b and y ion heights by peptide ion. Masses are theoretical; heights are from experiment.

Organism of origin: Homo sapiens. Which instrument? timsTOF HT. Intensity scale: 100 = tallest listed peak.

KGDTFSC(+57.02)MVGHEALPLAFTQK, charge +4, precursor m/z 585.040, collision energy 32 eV
[262.147 2] [y4^2]
[275.137 3] [b5^2]
[275.171 6] [y2]
[297.666 4] [y5^2]
[301.151 5] [b3]
[318.653 3] [b6^2]
[354.208 3] [y6^2]
[376.219 22] [y3]
[398.668 1] [b7^2]
[402.198 9] [b4]
[402.734 5] [y7^2]
[464.189 3] [b8^2]
[513.723 4] [b9^2]
[523.287 32] [y4]
[542.234 1] [b10^2]
[549.267 16] [b5]
[559.316 1] [y10^2]
[594.325 78] [y5]
[610.763 41] [b11^2]
[627.846 3] [y11^2]
[636.299 11] [b6]
[656.356 1] [y12^2]
[675.284 100] [b12^2]
[705.891 4] [y13^2]
[707.409 34] [y6]
[710.803 78] [b13^2]
[767.345 44] [b14^2]
[771.411 5] [y14^2]
[796.329 9] [b7]
[804.461 40] [y7]
[815.871 6] [b15^2]
[851.426 3] [y15^2]
[872.413 3] [b16^2]
[894.942 2] [y16^2]
[907.932 4] [b17^2]
[917.545 3] [y8]
[927.370 7] [b8]
[968.476 2] [y17^2]
[981.466 4] [b18^2]
[988.583 4] [y9]
[1026.438 7] [b9]
[1083.460 13] [b10]
[1117.625 1] [y10]
[1220.519 3] [b11]
[1254.684 1] [y11]
[1349.561 1] [b12]
[1420.598 3] [b13]
[1533.682 2] [b14]

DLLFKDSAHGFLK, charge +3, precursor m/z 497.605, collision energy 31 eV
[229.118 19] [b2]
[260.197 15] [y2]
[301.176 37] [y5^2]
[342.202 26] [b3]
[407.265 23] [y3]
[437.725 36] [y8^2]
[464.287 32] [y4]
[489.271 13] [b4]
[501.772 30] [y9^2]
[514.264 26] [b9^2]
[542.775 100] [b10^2]
[575.306 16] [y10^2]
[601.346 40] [y5]
[616.309 39] [b11^2]
[617.366 44] [b5]
[631.848 42] [y11^2]
[672.383 24] [y6]
[672.851 22] [b12^2]
[688.390 12] [y12^2]
[732.393 14] [b6]
[759.415 42] [y7]
[819.425 15] [b7]
[874.442 95] [y8]
[890.462 15] [b8]
[1002.537 40] [y9]
[1084.542 10] [b10]
[1149.605 16] [y10]

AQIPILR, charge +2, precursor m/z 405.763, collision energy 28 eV
[288.203 13] [y2]
[401.287 32] [y3]
[498.340 100] [y4]
[611.424 38] [y5]
[739.482 16] [y6]

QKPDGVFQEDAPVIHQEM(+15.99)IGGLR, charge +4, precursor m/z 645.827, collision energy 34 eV
[345.224 7] [y3]
[354.214 5] [b3]
[386.703 16] [b7^2]
[396.208 9] [y7^2]
[402.246 48] [y4]
[450.732 11] [b8^2]
[460.237 10] [y8^2]
[469.241 16] [b4]
[515.254 5] [b9^2]
[515.330 16] [y5]
[526.262 6] [b5]
[528.766 45] [y9^2]
[572.767 7] [b10^2]
[585.308 10] [y10^2]
[608.286 8] [b11^2]
[625.330 29] [b6]
[634.843 16] [y11^2]
[662.365 9] [y6]
[683.369 100] [y12^2]
[718.888 35] [y13^2]
[772.399 5] [b7]
[776.401 37] [y14^2]
[791.408 17] [y7]
[840.922 19] [y15^2]
[900.457 11] [b8]
[904.952 10] [y16^2]
[919.467 4] [y8]
[978.486 8] [y17^2]
[1028.020 8] [y18^2]
[1029.500 6] [b9]
[1056.526 13] [y9]
[1056.531 32] [y19^2]
[1114.044 4] [y20^2]
[1144.527 8] [b10]
[1169.609 11] [y10]
[1268.678 3] [y11]

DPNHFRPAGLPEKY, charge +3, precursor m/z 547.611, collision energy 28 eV
[310.176 63] [y2]
[464.189 42] [b4]
[496.738 100] [b9^2]
[536.271 27] [y4]
[589.322 41] [y10^2]
[601.807 64] [b11^2]
[611.257 49] [b5]
[666.328 98] [b12^2]
[714.873 80] [y12^2]
[730.376 54] [b13^2]
[1105.554 57] [b10]

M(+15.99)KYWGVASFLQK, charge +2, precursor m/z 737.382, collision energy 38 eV
[276.138 97] [b2]
[439.201 41] [b3]
[535.324 52] [y4]
[693.393 56] [y6]
[849.483 100] [y8]
[1035.562 52] [y9]
[1198.625 42] [y10]
[1326.720 41] [y11]

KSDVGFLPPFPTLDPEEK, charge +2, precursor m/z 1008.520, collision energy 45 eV
[216.134 26] [b2]
[276.155 15] [y2]
[331.161 28] [b3]
[430.230 100] [b4]
[487.251 38] [b5]
[502.251 41] [y4]
[617.278 48] [y5]
[634.320 24] [b6]
[747.404 63] [b7]
[844.456 19] [b8]
[928.462 28] [y8]
[1075.531 30] [y9]
[1088.578 27] [b10]
[1172.583 17] [y10]
[1269.636 23] [y11]
[1286.678 34] [b12]
[1382.720 16] [y12]
[1514.789 20] [b14]
[1529.789 21] [y13]
[1685.879 41] [y15]